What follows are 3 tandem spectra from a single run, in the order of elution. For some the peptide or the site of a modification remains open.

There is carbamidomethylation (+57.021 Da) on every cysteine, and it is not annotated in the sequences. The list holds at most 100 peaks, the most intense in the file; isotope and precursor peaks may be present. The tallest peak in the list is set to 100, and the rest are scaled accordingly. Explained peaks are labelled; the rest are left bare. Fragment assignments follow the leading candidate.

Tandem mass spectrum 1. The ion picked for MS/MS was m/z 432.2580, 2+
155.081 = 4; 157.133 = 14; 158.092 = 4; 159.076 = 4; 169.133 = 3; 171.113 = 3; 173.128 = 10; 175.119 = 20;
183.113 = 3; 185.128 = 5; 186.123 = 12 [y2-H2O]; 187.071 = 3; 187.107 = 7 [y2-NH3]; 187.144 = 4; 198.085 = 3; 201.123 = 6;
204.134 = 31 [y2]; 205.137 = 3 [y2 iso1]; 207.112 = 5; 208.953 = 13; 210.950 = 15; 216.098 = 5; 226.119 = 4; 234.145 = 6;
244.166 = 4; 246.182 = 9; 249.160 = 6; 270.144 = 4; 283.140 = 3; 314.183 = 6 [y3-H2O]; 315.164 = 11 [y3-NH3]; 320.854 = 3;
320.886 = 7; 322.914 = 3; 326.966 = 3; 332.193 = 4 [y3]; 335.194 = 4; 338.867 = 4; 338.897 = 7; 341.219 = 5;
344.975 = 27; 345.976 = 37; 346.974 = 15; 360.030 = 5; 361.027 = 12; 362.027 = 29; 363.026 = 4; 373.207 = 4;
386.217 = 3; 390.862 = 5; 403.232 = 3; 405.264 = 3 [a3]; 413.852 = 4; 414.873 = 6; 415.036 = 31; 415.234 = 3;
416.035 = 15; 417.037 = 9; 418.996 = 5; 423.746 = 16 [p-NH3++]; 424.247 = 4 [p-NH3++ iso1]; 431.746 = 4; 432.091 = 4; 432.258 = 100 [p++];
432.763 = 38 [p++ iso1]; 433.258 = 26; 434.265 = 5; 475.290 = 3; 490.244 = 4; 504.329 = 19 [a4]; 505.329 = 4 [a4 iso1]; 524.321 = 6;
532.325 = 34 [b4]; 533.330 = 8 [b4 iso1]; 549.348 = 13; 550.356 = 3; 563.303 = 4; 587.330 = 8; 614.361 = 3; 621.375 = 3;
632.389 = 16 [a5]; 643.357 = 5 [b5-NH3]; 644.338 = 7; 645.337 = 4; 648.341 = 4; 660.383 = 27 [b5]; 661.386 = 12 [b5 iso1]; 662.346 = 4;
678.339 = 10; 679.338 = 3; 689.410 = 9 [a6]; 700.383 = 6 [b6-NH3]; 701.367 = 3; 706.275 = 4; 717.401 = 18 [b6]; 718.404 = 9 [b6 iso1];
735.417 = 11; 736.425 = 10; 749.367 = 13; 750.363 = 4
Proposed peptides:
#1 RLYVQGK, likely, 80%
#2 something unlisted, long shot, 20%

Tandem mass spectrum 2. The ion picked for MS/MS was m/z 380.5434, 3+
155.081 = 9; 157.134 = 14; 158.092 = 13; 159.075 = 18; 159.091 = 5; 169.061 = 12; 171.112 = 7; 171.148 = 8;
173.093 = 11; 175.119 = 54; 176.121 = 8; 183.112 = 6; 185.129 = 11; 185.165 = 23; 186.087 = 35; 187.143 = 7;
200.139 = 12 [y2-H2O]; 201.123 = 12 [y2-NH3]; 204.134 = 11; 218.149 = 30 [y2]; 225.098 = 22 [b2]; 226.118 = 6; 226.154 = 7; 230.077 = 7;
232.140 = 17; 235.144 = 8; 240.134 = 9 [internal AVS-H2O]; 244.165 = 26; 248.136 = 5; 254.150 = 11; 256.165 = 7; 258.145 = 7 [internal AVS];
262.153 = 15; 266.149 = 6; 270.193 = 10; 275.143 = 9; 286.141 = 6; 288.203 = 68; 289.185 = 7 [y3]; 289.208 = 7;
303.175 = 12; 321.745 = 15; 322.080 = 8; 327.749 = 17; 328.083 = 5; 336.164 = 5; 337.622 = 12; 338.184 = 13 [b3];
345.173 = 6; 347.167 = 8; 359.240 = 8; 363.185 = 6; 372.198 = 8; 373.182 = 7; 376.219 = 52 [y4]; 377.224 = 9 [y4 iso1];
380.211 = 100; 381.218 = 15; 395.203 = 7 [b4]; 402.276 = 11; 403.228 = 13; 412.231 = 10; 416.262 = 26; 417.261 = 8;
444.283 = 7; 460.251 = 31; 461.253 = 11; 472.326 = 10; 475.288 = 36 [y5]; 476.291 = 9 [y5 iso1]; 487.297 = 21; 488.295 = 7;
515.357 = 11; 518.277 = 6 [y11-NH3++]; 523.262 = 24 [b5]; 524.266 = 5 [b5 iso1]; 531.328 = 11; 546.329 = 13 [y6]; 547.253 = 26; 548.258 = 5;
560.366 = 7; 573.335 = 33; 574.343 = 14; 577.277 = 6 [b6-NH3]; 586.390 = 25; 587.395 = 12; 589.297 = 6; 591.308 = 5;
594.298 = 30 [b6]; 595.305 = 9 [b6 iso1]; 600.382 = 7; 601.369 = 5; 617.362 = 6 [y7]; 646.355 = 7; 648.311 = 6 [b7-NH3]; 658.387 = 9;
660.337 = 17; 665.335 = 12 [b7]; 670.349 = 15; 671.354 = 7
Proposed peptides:
#1 SHLGQAAVSAAK, near certain, 99%

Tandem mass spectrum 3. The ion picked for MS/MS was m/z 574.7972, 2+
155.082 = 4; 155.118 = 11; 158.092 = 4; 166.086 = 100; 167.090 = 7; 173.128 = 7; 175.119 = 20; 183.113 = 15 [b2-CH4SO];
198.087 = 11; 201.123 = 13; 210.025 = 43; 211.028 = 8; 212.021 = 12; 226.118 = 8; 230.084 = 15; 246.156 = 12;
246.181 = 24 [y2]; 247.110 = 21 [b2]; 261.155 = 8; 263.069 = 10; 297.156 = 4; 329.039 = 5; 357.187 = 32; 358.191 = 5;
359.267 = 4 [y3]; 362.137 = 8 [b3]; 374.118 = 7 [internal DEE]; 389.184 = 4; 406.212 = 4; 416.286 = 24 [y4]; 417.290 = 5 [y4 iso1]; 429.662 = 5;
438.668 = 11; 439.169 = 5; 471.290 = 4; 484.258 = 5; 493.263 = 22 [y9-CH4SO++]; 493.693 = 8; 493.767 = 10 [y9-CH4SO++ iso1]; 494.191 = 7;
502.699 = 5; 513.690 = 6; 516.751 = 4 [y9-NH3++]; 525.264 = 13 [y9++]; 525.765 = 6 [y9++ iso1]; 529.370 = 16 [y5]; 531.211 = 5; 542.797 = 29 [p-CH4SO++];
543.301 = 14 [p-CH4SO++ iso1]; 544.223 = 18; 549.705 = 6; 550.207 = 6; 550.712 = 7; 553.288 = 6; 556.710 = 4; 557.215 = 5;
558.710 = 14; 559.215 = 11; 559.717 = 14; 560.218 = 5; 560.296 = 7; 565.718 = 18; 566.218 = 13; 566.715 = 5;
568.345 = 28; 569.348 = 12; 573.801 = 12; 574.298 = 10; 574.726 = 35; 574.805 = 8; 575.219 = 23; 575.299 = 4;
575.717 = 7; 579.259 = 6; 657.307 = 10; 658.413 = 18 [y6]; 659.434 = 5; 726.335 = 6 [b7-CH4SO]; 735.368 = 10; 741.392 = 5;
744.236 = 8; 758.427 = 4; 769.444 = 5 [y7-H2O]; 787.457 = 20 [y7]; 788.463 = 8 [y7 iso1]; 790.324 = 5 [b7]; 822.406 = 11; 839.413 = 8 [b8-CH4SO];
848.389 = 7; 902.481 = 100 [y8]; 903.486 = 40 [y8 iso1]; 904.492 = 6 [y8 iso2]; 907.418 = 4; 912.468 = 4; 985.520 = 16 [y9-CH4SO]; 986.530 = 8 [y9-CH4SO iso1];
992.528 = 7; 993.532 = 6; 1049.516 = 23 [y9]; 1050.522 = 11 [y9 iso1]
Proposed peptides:
#1 VM[Oxidation]DEELGIVK, near certain, 99%

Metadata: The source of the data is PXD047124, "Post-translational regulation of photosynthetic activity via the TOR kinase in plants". Sample origin: Nicotiana benthamiana. Sample conditions: material: leaf; treatment: biotin labelling; time: 30 min; extract: streptavidin enrichment of biotinylated proteins. Protease: trypsin. Mass spectrometer Q Exactive, fragmentation HCD.